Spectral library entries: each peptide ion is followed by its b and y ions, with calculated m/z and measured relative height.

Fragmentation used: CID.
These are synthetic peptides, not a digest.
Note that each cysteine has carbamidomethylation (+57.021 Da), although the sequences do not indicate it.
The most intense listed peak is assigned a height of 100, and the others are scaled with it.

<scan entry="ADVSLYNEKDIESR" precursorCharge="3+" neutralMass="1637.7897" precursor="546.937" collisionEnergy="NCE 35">
<masses>175.119 187.071 196.100 252.642 262.151 286.140 310.156 373.172 374.203 391.194 438.725 486.256 495.746 504.278 510.753 568.267 577.278 619.305 624.809 633.820 649.319 677.336 689.330 726.870 747.400 763.362 784.384 876.442 892.405 1135.527</masses>
<heights>1 5 1 1 1 6 1 3 2 5 1 6 5 1 1 2 29 2 2 33 2 100 2 67 1 3 7 1 1 1</heights>
<label>"y1" "b2" "y3(2+)" "y4(2+)" "y2" "b3" "y5(2+)" "b4" "y6(2+)" "y3" "y7(2+)" "b5" "y8(2+)" "y4" "b9(2+)" "b10(2+)" "y9(2+)" "y5" "b11(2+)" "y10(2+)" "b6" "y11(2+)" "b12(2+)" "y12(2+)" "y6" "b7" "y13(2+)" "y7" "b8" "b10"</label>
</scan>

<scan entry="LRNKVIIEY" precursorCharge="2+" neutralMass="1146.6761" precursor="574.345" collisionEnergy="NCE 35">
<masses>182.081 270.192 306.203 311.124 362.745 384.235 419.287 424.208 483.808 512.330 517.803 537.292 611.399 636.360 724.483 764.455 837.567 878.498 966.609 1034.599</masses>
<heights>7 4 2 12 12 3 21 9 78 12 1 5 28 1 79 1 100 3 6 1</heights>
<label>"y1" "b2" "b5(2+)" "y2" "b6(2+)" "b3" "b7(2+)" "y3" "b8(2+)" "b4" "y8(2+)" "y4" "b5" "y5" "b6" "y6" "b7" "y7" "b8" "y8"</label>
</scan>

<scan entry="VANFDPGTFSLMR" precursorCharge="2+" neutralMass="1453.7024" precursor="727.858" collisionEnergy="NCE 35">
<masses>285.156 306.159 406.210 419.243 432.224 454.737 506.276 512.250 547.251 585.784 642.806 644.304 653.344 678.324 701.325 754.392 802.373 811.413 908.466 949.441 1023.493 1036.473 1149.557 1170.561 1280.598 1284.604 1355.641</masses>
<heights>5 2 1 2 7 1 7 3 46 1 18 1 8 6 2 3 4 4 100 4 36 1 1 8 3 2 1</heights>
<label>"b3" "y2" "y7(2+)" "y3" "b4" "y8(2+)" "y4" "y9(2+)" "b5" "y10(2+)" "y11(2+)" "b6" "y5" "y12(2+)" "b7" "y6" "b8" "y7" "y8" "b9" "y9" "b10" "b11" "y10" "b12" "y11" "y12"</label>
</scan>

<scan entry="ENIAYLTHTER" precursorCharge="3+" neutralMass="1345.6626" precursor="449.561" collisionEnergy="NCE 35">
<masses>175.119 203.108 244.093 271.638 304.162 322.162 357.177 378.704 405.209 428.214 460.235 495.754 522.261 542.268 552.296 591.277 609.317 643.316 704.361 756.400 805.409 919.463</masses>
<heights>1 1 1 2 1 8 1 100 1 1 33 42 1 1 7 1 1 1 1 1 1 1</heights>
<label>"y1" "y3(2+)" "b2" "y4(2+)" "y2" "y5(2+)" "b3" "y6(2+)" "y3" "b4" "y7(2+)" "y8(2+)" "b9(2+)" "y4" "y9(2+)" "b5" "y10(2+)" "y5" "b6" "y6" "b7" "y7"</label>
</scan>

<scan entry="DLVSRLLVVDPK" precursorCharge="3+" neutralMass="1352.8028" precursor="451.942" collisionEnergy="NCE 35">
<masses>147.113 180.100 229.118 244.166 279.168 286.164 328.187 335.710 342.706 359.193 392.252 399.248 415.219 458.261 470.303 498.316 513.819 555.830 557.329 563.353 571.320 619.895 670.413 684.404 783.497 797.488 896.556 995.625</masses>
<heights>1 1 24 30 3 1 11 3 5 1 3 28 2 8 2 10 33 15 28 100 3 5 4 9 4 9 3 1</heights>
<label>"y1" "y3(2+)" "b2" "y2" "y5(2+)" "b5(2+)" "b3" "y6(2+)" "b6(2+)" "y3" "y7(2+)" "b7(2+)" "b4" "y4" "y8(2+)" "b9(2+)" "y9(2+)" "b10(2+)" "y5" "y10(2+)" "b5" "y11(2+)" "y6" "b6" "y7" "b7" "b8" "b9"</label>
</scan>

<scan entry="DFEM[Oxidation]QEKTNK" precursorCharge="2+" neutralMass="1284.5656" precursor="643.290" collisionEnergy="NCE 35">
<masses>261.156 263.103 310.174 362.203 374.203 392.145 447.721 490.298 512.242 513.216 539.181 570.237 585.777 619.341 667.239 747.400 796.282 894.435 924.377 1023.478 1025.424 1139.467</masses>
<heights>7 11 1 16 6 9 13 23 22 5 11 3 100 15 3 12 19 17 4 8 12 16</heights>
<label>"y2" "b2" "y5(2+)" "y3" "y6(2+)" "b3" "y7(2+)" "y4" "y8(2+)" "b8(2+)" "b4" "b9(2+)" "y9(2+)" "y5" "b5" "y6" "b6" "y7" "b7" "y8" "b8" "b9"</label>
</scan>

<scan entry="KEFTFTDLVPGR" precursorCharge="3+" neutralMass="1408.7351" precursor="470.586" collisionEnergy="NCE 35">
<masses>165.100 175.119 203.110 214.634 232.140 258.145 271.176 327.168 328.690 329.193 377.692 379.214 405.213 428.262 435.206 491.748 503.272 506.261 541.282 541.346 589.808 618.319 641.327 653.329 656.373 754.377 757.420 869.404 982.488 1081.556</masses>
<heights>5 2 1 2 2 1 2 1 3 100 5 4 1 22 7 19 1 3 82 82 1 1 1 4 4 3 1 6 8 3</heights>
<label>"y3(2+)" "y1" "b3(2+)" "y4(2+)" "y2" "b2" "y5(2+)" "b5(2+)" "y6(2+)" "y3" "b6(2+)" "y7(2+)" "b3" "y4" "b7(2+)" "b8(2+)" "y9(2+)" "b4" "b9(2+)" "y5" "b10(2+)" "b11(2+)" "y11(2+)" "b5" "y6" "b6" "y7" "b7" "b8" "b9"</label>
</scan>

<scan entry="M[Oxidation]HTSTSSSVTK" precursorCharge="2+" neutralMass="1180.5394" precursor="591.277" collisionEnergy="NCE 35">
<masses>248.160 285.102 347.229 386.149 398.706 434.261 449.230 473.181 517.759 518.224 521.293 574.229 608.325 709.373 748.293 796.405 835.325 897.452 934.393 1034.511 1035.441</masses>
<heights>3 70 14 7 6 2 8 15 8 8 19 100 50 5 3 69 5 100 13 6 3</heights>
<label>"y2" "b2" "y3" "b3" "y8(2+)" "y4" "y9(2+)" "b4" "y10(2+)" "b10(2+)" "y5" "b5" "y6" "y7" "b7" "y8" "b8" "y9" "b9" "y10" "b10"</label>
</scan>

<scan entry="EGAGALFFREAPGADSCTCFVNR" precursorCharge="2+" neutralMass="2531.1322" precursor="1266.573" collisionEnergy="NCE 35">
<masses>386.167 388.230 535.299 575.288 646.320 652.325 692.293 695.329 793.388 796.377 870.383 919.412 949.489 956.408 999.428 1017.451 1043.440 1073.994 1078.532 1109.512 1122.496 1138.023 1149.569 1158.467 1173.541 1179.518 1202.052 1229.504 1246.621 1286.525 1303.643 1374.680 1383.578 1454.615 1489.707 1576.739 1583.658 1736.770 1739.759 1837.817 1886.827 1997.848</masses>
<heights>1 1 1 1 1 1 1 4 1 2 5 1 6 3 2 2 100 5 14 1 7 3 17 7 4 4 13 8 1 2 2 4 17 16 69 1 6 1 1 1 1 1</heights>
<label>"b5" "y3" "y4" "b11(2+)" "b7" "b13(2+)" "y12(2+)" "y5" "b8" "y6" "y15(2+)" "b18(2+)" "b9" "y7" "b19(2+)" "y17(2+)" "y8" "y18(2+)" "b10" "y19(2+)" "b21(2+)" "y20(2+)" "b11" "y9" "y21(2+)" "b22(2+)" "y22(2+)" "y10" "b12" "y11" "b13" "b14" "y12" "y13" "b15" "b16" "y14" "b17" "y15" "b18" "y16" "b19"</label>
</scan>

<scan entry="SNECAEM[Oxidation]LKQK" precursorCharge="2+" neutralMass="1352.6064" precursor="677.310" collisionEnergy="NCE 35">
<masses>202.082 275.171 331.125 403.266 432.236 491.155 512.252 516.350 540.228 562.193 576.773 604.258 663.386 691.235 792.428 838.271 863.466 951.355 1023.496 1079.450 1152.539 1207.508 1266.582</masses>
<heights>5 32 17 37 28 3 38 12 10 100 64 24 65 14 44 3 45 44 31 18 4 49 3</heights>
<label>"b2" "y2" "b3" "y3" "y7(2+)" "b4" "y8(2+)" "y4" "b9(2+)" "b5" "y9(2+)" "b10(2+)" "y5" "b6" "y6" "b7" "y7" "b8" "y8" "b9" "y9" "b10" "y10"</label>
</scan>

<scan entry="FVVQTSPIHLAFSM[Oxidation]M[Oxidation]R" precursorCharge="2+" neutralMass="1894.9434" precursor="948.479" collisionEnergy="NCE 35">
<masses>322.154 346.213 469.190 474.271 505.277 512.739 556.222 569.281 575.319 597.338 661.323 662.351 703.290 714.388 759.404 774.327 775.876 825.411 861.423 872.488 874.945 887.411 1009.547 1024.470 1122.631 1137.554 1193.668 1234.607 1321.639 1340.736 1422.687 1427.768 1550.745 1574.804 1721.839 1748.882</masses>
<heights>3 5 3 6 2 2 23 2 13 5 9 9 43 5 15 54 37 98 11 13 20 43 43 46 67 6 42 100 48 36 35 6 5 2 5 7</heights>
<label>"y2" "b3" "y3" "b4" "b9(2+)" "y8(2+)" "y4" "y9(2+)" "b5" "b11(2+)" "y11(2+)" "b6" "y5" "b13(2+)" "b7" "y6" "y13(2+)" "y14(2+)" "b15(2+)" "b8" "y15(2+)" "y7" "b9" "y8" "b10" "y9" "b11" "y10" "y11" "b12" "y12" "b13" "y13" "b14" "b15" "y15"</label>
</scan>

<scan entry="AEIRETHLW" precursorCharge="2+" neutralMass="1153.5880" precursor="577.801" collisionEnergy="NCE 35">
<masses>201.087 205.097 278.648 300.161 314.171 318.181 343.169 419.214 421.219 455.240 470.272 475.756 477.761 542.283 556.288 599.315 685.330 700.362 837.421 841.432 950.505 954.516 1083.558</masses>
<heights>5 19 1 3 3 24 2 84 1 7 9 100 43 10 16 11 6 11 51 3 18 3 1</heights>
<label>"b2" "y1" "y4(2+)" "b5(2+)" "b3" "y2" "y5(2+)" "b7(2+)" "y6(2+)" "y3" "b4" "b8(2+)" "y7(2+)" "y8(2+)" "y4" "b5" "y5" "b6" "b7" "y6" "b8" "y7" "y8"</label>
</scan>

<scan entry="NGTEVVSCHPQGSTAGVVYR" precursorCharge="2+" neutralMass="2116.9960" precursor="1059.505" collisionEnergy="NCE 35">
<masses>338.182 402.162 437.251 501.230 519.272 536.319 541.240 567.799 593.341 600.299 633.780 636.328 664.378 677.296 687.331 716.344 727.820 759.860 765.425 809.394 841.384 847.361 852.457 858.928 909.479 923.449 972.449 973.973 984.420 1002.484 1037.537 1081.473 1134.590 1209.532 1266.553 1271.649 1353.585 1431.680 1454.633 1518.712 1525.670 1582.691 1617.780 1681.760 1716.849 1780.828 1845.891 1943.892 1946.939</masses>
<heights>2 1 5 2 1 1 1 1 6 2 1 1 4 1 1 1 1 7 5 12 1 1 4 7 12 4 1 5 36 2 6 1 100 5 2 27 2 11 1 33 3 1 11 7 1 3 1 3 1</heights>
<label>"y2" "b4" "y3" "b5" "y10(2+)" "y4" "b10(2+)" "y11(2+)" "y5" "b6" "b12(2+)" "y12(2+)" "y6" "b13(2+)" "b7" "y13(2+)" "b14(2+)" "y14(2+)" "y7" "y15(2+)" "b17(2+)" "b8" "y8" "y16(2+)" "y9" "y17(2+)" "b19(2+)" "y18(2+)" "b9" "y19(2+)" "y10" "b10" "y11" "b11" "b12" "y12" "b13" "y13" "b14" "y14" "b15" "b16" "y15" "b17" "y16" "b18" "y17" "b19" "y18"</label>
</scan>